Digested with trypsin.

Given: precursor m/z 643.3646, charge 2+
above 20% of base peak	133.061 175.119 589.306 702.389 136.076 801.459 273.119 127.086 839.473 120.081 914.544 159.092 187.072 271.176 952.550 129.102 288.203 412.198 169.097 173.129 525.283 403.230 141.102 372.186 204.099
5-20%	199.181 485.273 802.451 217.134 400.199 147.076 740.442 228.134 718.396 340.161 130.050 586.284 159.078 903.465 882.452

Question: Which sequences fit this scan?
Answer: TGNVLVLGAGGTAR
How sure: very high
Runners-up: -

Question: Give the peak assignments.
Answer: 159.078 [b2] | 175.119 [y1] | 273.119 [b3] | 372.186 [b4] | 485.273 [b5] | 589.306 [y7] | 702.389 [y8] | 801.459 [y9] | 914.544 [y10]